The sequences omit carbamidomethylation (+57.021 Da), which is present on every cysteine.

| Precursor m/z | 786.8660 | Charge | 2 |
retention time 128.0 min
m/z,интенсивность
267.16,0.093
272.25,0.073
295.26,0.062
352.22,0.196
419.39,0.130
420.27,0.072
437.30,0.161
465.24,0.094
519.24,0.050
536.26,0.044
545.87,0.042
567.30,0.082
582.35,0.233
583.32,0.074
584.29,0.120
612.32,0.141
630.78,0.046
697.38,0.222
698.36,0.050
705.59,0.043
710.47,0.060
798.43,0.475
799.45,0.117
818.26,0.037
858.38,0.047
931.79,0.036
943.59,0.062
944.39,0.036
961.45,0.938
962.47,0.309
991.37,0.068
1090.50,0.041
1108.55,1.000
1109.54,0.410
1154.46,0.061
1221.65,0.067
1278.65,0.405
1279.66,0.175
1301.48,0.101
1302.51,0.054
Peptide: YMGLFYTDYFPR
Certainty: 0.99
Modifications: none
Formula: C77H101N15O19S
Theoretical neutral mass: 1571.7119 Da
Error: +3.5 ppm
Intensity explained: 93%
Bonds covered: 10 of 11
Measured neutral mass: 1571.717 Da
Order not shown by the fragments: P11-R12
Ion assignments:
a2	267.16
y2	272.25
b2	295.26
b3	352.22
y3	419.39
a4	437.30
b4	465.24
y8-H2O++	545.87
y4	582.35
y4 M+1	583.32
a5	584.29
b5	612.32
y5	697.38
y5 M+1	698.36
y11++	705.59
y6	798.43
y6 M+1	799.45
b7-H2O	858.38
y7-H2O	943.59
y7	961.45
y7 M+1	962.47
b8	991.37
y8-H2O	1090.50
y8	1108.55
y8 M+1	1109.54
b9	1154.46
y9	1221.65
y10	1278.65
y10 M+1	1279.66
b10	1301.48
b10 M+1	1302.51

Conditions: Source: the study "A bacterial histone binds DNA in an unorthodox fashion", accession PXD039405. Proteolytic enzyme: trypsin. The method of fragmentation was CID. Fragment m/z values are accurate only to about 0.5.